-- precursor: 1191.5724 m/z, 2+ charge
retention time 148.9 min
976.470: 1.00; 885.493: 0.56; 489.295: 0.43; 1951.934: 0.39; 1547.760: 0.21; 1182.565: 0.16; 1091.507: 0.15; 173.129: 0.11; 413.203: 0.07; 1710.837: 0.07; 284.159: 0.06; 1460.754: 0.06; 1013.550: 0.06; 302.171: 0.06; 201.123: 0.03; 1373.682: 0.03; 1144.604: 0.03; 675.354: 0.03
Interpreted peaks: 489.295: y3 +WRK | 675.354: y5 +AD | 885.493: y7 +PL | 1013.550: y8 +Q | 1144.604: y9 +M | 1373.682: y12 +GTA | 1460.754: y13 +S | 1547.760: y14 +S | 1710.837: y15 +Y | 1951.934: y18 +PGS | 976.470: y18++ | 1091.507: y20++ +TE | 201.123: b2 +SI | 302.171: b3 +T | 284.159: b3-H2O | 413.203: b4-H2O | 173.129: a2 | 1182.565: precursor-H2O++
Proposed peptide: SITEPGSYSSGTAMQPLADWRK [confident]
Theoretical neutral mass: 2381.1322 Da
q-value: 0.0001
From protein: UDP-3-O-acylglucosamine N-acyltransferase (lpxD, Q88MH0)
Residues: 295-316
Neutral mass: 2381.130 Da
Order taken from the database: S1-I2, P5-S7, G11-A13, P16-L17, A18-D19, W20-K22

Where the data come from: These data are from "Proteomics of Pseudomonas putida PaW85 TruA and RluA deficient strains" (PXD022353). Species of origin: Pseudomonas putida KT2440. Sample conditions: strain: PaW85 (KT2440 isogenic); material: whole cells; genotype: wild type; medium: M9 glucose + casamino acids; time: mid-log phase. The protease used was trypsin. Measurements were performed with LTQ Orbitrap XL as the instrument.